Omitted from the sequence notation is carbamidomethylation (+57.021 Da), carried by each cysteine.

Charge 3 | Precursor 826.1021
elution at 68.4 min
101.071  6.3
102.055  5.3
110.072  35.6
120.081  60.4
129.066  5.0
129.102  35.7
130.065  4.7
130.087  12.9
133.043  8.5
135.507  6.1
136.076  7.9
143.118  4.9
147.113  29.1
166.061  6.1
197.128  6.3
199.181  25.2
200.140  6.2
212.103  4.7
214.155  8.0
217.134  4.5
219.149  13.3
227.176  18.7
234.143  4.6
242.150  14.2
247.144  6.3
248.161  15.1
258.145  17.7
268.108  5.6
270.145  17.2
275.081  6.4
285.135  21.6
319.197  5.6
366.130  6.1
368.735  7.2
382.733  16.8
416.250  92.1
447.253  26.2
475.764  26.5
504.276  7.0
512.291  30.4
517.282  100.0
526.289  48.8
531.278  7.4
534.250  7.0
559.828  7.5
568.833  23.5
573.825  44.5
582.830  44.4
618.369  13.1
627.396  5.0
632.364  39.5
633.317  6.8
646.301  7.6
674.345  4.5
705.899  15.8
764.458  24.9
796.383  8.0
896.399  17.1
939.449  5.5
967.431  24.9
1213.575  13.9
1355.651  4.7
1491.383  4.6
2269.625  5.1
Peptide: FIRPLHEGTLVFVASYDDPATK
Probability: 99%
Chemical formula: C115H174N28O33 | Calculated mass: 2475.2798 Da | Mass error: +1.9 ppm | Intensity explained: 73% | Protein match: Protein FAM3A (Fam3a, Q9D8T0) | Location: 136-157 | Measured neutral mass: 2475.284 Da
Fragment matches: y1 147.113 | y2 248.161 | y3 319.197 | y4 416.250 | y5 531.278 | y6 646.301 | y8 896.399 | y9 967.431 | y11 1213.575 | b5 627.396 | b6 764.458 | b6++ 382.733 | b7++ 447.253 | b8++ 475.764 | b9++ 526.289 | b10++ 582.830 | b11++ 632.364 | b12++ 705.899 | y1-H2O 129.102 | y1-NH3 130.087 | b9-H2O++ 517.282 | b10-H2O++ 573.825 | VF-CO internal 219.149 | VF internal 247.144 | VAS internal 258.145 | PAT internal 270.145 | SYD internal 366.130 | immonium E 102.055 | immonium H 110.072 | immonium F 120.081 | immonium Y 136.076

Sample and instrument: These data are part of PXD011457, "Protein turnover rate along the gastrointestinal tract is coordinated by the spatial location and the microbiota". The sample was taken from Mus musculus. Sample details: fraction: SAX fraction pH 3. For digestion, trypsin was used. The method of fragmentation was HCD.